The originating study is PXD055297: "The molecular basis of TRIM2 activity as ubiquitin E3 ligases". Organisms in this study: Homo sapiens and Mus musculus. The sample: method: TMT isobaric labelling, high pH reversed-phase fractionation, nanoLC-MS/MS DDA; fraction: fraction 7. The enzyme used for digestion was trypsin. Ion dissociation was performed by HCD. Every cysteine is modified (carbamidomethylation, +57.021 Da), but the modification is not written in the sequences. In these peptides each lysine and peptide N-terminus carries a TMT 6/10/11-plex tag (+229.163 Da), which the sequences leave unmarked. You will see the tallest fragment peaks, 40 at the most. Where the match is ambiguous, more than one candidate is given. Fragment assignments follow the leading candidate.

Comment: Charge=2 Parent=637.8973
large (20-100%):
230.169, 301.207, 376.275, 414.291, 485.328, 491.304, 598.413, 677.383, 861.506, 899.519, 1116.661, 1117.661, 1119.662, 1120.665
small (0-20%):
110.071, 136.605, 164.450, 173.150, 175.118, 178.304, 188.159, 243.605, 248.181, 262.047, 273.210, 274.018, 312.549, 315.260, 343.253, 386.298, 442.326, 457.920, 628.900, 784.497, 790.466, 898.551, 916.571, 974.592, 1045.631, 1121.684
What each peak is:
376.28	y1 +K
491.30	y2 +D
677.38	y3 +W
790.47	y4 +L
861.51	y5 +A
974.59	y6 +L
301.21	b1 +A
414.29	b2 +L
485.33	b3 +A
598.41	b4 +L
784.50	b5 +W
899.52	b6 +D
273.21	a1
386.30	a2
230.17	intact tag
Interpretation: ALALWDK (confident, 99%)
Mass error: +0.0 ppm | Explained intensity: 67% | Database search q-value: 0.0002 | Precursor neutral mass: 1273.780 Da | Order taken from the database: none